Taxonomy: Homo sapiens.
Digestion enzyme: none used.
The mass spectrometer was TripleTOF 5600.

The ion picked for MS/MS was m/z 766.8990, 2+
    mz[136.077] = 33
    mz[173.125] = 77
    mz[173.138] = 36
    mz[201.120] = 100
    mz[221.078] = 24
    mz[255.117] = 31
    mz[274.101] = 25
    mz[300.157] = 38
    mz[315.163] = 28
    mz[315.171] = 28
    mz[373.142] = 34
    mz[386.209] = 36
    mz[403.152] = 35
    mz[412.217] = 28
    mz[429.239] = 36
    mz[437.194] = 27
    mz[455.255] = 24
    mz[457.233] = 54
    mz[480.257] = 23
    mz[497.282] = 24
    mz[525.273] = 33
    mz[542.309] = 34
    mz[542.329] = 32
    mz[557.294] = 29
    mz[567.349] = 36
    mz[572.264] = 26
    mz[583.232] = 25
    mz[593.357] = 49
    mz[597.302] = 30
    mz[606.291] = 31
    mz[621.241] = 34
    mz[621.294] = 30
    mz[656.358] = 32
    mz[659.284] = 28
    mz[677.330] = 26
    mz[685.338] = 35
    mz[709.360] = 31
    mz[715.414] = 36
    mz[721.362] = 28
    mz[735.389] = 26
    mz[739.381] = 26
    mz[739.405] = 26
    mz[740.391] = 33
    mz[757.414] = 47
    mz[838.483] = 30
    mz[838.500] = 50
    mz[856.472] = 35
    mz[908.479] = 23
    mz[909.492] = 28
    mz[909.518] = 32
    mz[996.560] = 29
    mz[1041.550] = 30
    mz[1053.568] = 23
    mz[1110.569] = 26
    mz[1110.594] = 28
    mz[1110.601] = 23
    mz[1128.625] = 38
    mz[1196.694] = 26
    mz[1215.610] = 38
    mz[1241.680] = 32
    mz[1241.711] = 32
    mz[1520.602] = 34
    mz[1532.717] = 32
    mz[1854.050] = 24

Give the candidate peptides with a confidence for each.
- LSNLEVTLEGGKADS | highly likely, 90%
- IDLQSSVLNASIADS | less likely, 5%
The fragments do not clearly separate these candidates.

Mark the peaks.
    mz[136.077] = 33 [none]
    mz[173.125] = 77 [a2]
    mz[173.138] = 36 [none]
    mz[201.120] = 100 [b2]
    mz[221.078] = 24 [y2]
    mz[255.117] = 31 [none]
    mz[274.101] = 25 [y3-H2O]
    mz[300.157] = 38 [int LEG]
    mz[315.163] = 28 [b3]
    mz[315.171] = 28 [none]
    mz[373.142] = 34 [none]
    mz[386.209] = 36 [none]
    mz[403.152] = 35 [none]
    mz[412.217] = 28 [none]
    mz[429.239] = 36 [none]
    mz[437.194] = 27 [none]
    mz[455.255] = 24 [none]
    mz[457.233] = 54 [none]
    mz[480.257] = 23 [none]
    mz[497.282] = 24 [none]
    mz[525.273] = 33 [none]
    mz[542.309] = 34 [none]
    mz[542.329] = 32 [none]
    mz[557.294] = 29 [b5]
    mz[567.349] = 36 [none]
    mz[572.264] = 26 [none]
    mz[583.232] = 25 [none]
    mz[593.357] = 49 [none]
    mz[597.302] = 30 [none]
    mz[606.291] = 31 [none]
    mz[621.241] = 34 [none]
    mz[621.294] = 30 [none]
    mz[656.358] = 32 [b6]
    mz[659.284] = 28 [none]
    mz[677.330] = 26 [none]
    mz[685.338] = 35 [none]
    mz[709.360] = 31 [none]
    mz[715.414] = 36 [none]
    mz[721.362] = 28 [none]
    mz[735.389] = 26 [none]
    mz[739.381] = 26 [none]
    mz[739.405] = 26 [b7-H2O]
    mz[740.391] = 33 [b7-NH3]
    mz[757.414] = 47 [b7]
    mz[838.483] = 30 [none]
    mz[838.500] = 50 [none]
    mz[856.472] = 35 [none]
    mz[908.479] = 23 [none]
    mz[909.492] = 28 [none]
    mz[909.518] = 32 [none]
    mz[996.560] = 29 [none]
    mz[1041.550] = 30 [none]
    mz[1053.568] = 23 [none]
    mz[1110.569] = 26 [none]
    mz[1110.594] = 28 [none]
    mz[1110.601] = 23 [none]
    mz[1128.625] = 38 [none]
    mz[1196.694] = 26 [none]
    mz[1215.610] = 38 [none]
    mz[1241.680] = 32 [b12]
    mz[1241.711] = 32 [none]
    mz[1520.602] = 34 [none]
    mz[1532.717] = 32 [none]
    mz[1854.050] = 24 [none]

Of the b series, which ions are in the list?
b2, b3, b5, b6, b7 and b12.

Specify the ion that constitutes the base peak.
The peak at m/z 201.120 is assigned to b2, which represents the first 2 residues (LS), charge 1+.

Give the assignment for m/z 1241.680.
mz=1241.680; ion=b12; description=the first 12 residues (LSNLEVTLEGGK), charge 1+

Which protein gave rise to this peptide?
Fermitin family homolog 1 (FERMT1, Q9BQL6), residues 347 to 361.